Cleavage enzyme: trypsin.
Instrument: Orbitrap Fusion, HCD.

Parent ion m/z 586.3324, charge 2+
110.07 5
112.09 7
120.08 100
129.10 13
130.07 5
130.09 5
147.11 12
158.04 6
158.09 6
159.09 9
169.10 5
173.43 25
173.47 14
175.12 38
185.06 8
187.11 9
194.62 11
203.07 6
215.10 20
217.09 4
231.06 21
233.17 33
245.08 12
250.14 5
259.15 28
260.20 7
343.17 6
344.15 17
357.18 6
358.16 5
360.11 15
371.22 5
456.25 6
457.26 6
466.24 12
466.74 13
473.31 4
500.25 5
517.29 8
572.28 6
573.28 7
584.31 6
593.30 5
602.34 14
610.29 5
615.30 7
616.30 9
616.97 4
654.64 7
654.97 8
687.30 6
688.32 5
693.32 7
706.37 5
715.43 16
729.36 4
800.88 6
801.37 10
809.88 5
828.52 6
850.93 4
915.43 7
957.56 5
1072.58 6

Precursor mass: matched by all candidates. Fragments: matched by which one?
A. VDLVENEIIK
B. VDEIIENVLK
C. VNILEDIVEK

Candidate B, VDEIIENVLK. The b and y ion matches total 5 for A, 10 for B and 2 for C.

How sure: 99%
What each peak is: [(129.10, "y1-H2O"), (130.09, "y1-NH3"), (147.11, "y1"), (187.11, "a2"), (215.10, "b2"), (260.20, "y2"), (344.15, "b3"), (473.31, "y4"), (602.34, "y5"), (715.43, "y6"), (828.52, "y7"), (957.56, "y8"), (1072.58, "y9")]